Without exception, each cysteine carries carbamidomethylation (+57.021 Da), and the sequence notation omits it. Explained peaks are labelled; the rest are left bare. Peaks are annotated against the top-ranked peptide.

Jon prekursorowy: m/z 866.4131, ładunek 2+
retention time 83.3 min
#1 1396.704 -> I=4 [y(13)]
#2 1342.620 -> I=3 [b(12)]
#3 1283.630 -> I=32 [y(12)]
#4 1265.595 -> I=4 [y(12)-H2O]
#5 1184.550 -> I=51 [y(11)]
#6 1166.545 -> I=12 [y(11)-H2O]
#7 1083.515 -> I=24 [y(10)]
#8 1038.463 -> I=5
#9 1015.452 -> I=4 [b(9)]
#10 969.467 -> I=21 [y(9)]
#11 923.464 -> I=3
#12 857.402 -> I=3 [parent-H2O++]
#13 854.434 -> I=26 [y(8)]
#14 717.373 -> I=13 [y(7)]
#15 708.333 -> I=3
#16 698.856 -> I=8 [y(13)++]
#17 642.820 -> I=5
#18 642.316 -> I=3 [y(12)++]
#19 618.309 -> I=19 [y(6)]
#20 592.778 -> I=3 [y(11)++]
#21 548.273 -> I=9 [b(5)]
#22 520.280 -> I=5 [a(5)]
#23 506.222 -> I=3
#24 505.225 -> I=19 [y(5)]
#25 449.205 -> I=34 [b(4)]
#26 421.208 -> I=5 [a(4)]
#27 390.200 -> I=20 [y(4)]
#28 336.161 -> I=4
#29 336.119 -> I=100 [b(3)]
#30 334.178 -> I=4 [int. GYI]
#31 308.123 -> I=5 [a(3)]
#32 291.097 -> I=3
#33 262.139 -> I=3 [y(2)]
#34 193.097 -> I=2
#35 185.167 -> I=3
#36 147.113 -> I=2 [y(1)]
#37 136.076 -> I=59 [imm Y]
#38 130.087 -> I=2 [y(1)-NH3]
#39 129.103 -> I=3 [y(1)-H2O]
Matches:
1. DGYIVTNN[Deamidated]HVIDGADK 0.90
2. DGYIVTN[Deamidated]NHVIDGADK 0.10
Too few site-determining ions to place the modification firmly.
Modified residues: deamidation on N8
Chemical formula: C74H114N20O28
Calculated mass: 1730.8111 Da
Bonds covered: 12 of 15
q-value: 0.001

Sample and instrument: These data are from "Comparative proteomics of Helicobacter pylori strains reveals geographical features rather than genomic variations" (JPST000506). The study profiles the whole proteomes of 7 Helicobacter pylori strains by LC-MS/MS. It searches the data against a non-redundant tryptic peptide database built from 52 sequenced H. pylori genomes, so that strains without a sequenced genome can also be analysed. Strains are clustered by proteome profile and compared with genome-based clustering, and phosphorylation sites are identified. Recorded for this sample: organism: Helicobacter pylori. Protease used: trypsin.